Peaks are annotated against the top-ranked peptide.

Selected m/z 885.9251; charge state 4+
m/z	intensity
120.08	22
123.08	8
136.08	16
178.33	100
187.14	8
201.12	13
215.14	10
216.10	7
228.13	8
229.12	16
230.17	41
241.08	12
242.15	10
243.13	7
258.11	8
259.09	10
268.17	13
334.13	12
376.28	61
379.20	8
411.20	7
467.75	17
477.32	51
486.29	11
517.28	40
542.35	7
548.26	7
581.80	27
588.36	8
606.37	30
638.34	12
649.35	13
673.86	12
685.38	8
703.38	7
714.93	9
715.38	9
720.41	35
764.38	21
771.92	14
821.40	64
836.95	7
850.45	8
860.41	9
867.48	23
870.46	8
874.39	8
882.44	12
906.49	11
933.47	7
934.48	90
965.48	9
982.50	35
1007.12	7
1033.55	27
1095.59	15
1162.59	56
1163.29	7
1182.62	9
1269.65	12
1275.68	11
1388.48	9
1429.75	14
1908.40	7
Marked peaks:
m/z 376.28: y1 +K[TMT6plex]
m/z 477.32: y2 +T
m/z 606.37: y3 +E
m/z 720.41: y4 +N
m/z 867.48: y5 +F
m/z 982.50: y6 +D
m/z 1095.59: y7 +L
m/z 1182.62: y8 +S
m/z 1269.65: y9 +S
m/z 486.29: b3 +[TMT6plex]-AGQ
m/z 649.35: b4 +Y
m/z 764.38: b5 +D
m/z 821.40: b6 +G
m/z 934.48: b7 +L
m/z 1033.55: b8 +V
m/z 1162.59: b9 +E
m/z 1275.68: b10 +L
m/z 588.36: y3-H2O
m/z 703.38: y4-NH3
m/z 850.45: y5-NH3
m/z 965.48: y6-NH3
m/z 1429.75: b12-H2O
m/z 906.49: a7
m/z 187.14: internal-TI-CO
m/z 201.12: internal-SL
m/z 215.14: internal-TI
m/z 229.12: internal-VE
m/z 243.13: internal-EL
m/z 334.13: internal-IC[Methylthio]A
m/z 120.08: Imm-F
m/z 136.08: Imm-Y
m/z 230.17: whole tag
Best hit: [TMT6plex]-AGQYDGLVELATIC[Methylthio]ALC[Methylthio]NDSSLDFNETK[TMT6plex] 99%
Mods: a TMT 6/10/11-plex tag on the N-terminus, methylthio (MMTS) blocking on C14, methylthio (MMTS) blocking on C17 and a TMT 6/10/11-plex tag on K28; Elemental formula: C145[13C]8H244N34[15N]2O51S4; Monoisotopic mass: 3539.6698 Da; Error: +0.4 ppm; Bonds covered: 17 of 27; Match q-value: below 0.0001; Species: Mus musculus; Residues whose order the peaks leave open: A1-Q3, A11-D19

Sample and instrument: Species: Mus musculus. Sample details: strain: C57BL/6J; material: quadriceps muscle; extract: TiO2 phosphopeptide enrichment (acetyl-lysine flow-through); sex: male; mixed groups: young, aged, aged + Corylin, pooled reference. For digestion, trypsin was used. The peptides were measured on Orbitrap Fusion Lumos.